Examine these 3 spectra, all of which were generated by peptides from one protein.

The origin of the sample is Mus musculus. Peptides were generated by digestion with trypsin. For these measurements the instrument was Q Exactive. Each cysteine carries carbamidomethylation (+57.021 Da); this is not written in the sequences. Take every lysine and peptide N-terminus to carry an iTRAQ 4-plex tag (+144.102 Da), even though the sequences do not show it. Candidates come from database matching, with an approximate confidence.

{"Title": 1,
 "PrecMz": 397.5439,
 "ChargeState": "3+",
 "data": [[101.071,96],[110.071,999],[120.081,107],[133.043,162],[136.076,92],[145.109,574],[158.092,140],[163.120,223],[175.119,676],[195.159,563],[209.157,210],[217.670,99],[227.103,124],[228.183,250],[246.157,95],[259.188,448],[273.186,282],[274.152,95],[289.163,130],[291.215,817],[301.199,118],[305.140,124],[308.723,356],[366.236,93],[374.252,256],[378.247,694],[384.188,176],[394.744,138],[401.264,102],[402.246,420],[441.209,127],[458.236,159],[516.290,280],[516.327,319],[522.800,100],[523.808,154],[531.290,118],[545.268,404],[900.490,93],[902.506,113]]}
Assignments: y1 291.215 | y2 378.247 | b2 289.163 | b3 402.246 | b4 516.290 | a3 374.252 | H immonium 110.071 | C(cam) immonium 133.043 | cleaved tag 145.109
Peptide candidates:
- SGLNCHSK - near certain

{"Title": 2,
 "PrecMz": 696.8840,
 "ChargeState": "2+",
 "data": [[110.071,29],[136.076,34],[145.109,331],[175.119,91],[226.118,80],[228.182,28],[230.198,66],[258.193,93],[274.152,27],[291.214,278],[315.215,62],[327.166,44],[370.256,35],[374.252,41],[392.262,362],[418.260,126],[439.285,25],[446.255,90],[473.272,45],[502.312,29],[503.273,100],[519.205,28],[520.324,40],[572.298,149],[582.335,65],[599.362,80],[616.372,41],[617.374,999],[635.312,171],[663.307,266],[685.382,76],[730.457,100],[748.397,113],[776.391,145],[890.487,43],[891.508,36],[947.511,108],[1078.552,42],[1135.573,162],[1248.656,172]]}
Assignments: y1 291.214 | y2 392.262 | y3 520.324 | y4 617.374 | y5 730.457 | y6 890.487 | y7 947.511 | y8 1078.552 | y9 1135.573 | b1 258.193 | b2 315.215 | b3 446.255 | b4 503.273 | b5 663.307 | b6 776.391 | y2-H2O 374.252 | y3-H2O 502.312 | y4-H2O 599.362 | a1 230.198 | a3 418.260 | a5 635.312 | a6 748.397 | int(PQ) 226.118 | int(PQT) 327.166 | cleaved tag 145.109
Peptide candidates:
- IGMGCLPQTK - near certain

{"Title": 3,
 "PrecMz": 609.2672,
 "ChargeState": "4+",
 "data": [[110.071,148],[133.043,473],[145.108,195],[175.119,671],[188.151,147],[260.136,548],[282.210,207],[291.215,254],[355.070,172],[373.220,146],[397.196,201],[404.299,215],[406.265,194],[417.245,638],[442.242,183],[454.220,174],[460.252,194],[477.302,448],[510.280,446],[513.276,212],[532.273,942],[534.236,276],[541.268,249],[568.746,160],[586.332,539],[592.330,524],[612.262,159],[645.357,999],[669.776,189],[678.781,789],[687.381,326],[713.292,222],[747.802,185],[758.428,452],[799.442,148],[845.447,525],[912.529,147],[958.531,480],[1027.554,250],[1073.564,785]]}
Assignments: y1 175.119 | y3 417.245 | y4 532.273 | y5 645.357 | b3 541.268 | b6(2+) 454.220 | b7(2+) 534.236 | b10(2+) 678.781 | b8-H2O(2+) 568.746 | b9-H2O(2+) 612.262 | b10-H2O(2+) 669.776 | a3 513.276 | H immonium 110.071 | C(cam) immonium 133.043 | cleaved tag 145.108
Peptide candidates:
- CVHHTQCSSDCCLIDLER - near certain

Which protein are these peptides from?
Colipase-like protein 2 (Clpsl2, Q3UW21).

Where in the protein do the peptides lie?
CVHHTQCSSDCCLIDLER (36-53), IGMGCLPQTK (64-73), SGLNCHSK (84-91).

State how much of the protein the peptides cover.
35% of the sequence (36 out of 102 residues).